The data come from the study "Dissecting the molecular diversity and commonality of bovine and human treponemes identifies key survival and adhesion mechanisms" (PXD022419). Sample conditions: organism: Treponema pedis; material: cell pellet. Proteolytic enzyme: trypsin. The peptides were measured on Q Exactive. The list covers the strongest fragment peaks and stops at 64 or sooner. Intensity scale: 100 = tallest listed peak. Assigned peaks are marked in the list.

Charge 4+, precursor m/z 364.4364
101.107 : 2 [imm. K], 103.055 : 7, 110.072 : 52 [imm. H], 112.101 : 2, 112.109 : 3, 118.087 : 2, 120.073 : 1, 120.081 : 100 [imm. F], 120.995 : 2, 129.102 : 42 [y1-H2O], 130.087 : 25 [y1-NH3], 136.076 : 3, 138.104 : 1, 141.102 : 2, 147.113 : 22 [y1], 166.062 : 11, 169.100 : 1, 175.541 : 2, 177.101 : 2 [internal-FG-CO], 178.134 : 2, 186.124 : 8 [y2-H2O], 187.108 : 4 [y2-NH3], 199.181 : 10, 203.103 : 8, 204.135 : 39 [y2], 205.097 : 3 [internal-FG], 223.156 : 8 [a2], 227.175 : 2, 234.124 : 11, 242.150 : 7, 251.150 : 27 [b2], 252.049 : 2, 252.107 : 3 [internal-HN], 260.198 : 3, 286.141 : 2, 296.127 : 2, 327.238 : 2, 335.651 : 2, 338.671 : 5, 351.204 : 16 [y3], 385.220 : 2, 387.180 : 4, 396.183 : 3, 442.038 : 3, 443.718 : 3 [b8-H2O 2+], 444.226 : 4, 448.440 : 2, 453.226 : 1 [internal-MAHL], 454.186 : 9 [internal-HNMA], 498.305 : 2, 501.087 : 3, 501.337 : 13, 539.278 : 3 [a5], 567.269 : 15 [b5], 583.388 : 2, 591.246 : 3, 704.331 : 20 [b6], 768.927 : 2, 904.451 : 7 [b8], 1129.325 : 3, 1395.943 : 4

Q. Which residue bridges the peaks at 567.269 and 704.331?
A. A gap of 137.062 fits histidine (H), residue mass 137.059.

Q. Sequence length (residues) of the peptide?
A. Length: 13 residues.

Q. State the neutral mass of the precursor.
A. Using (m/z − 1.00728) × 4, the mass is 1453.716 Da.

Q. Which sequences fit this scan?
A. LHNMAHLSEAFGK, 0.99

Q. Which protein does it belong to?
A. Lipoprotein (TPE_2481, S6A1W7, Treponema pedis), residues 343 to 355.

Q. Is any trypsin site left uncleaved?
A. Missed sites: 0.

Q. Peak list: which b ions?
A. b2, b5, b6 and b8.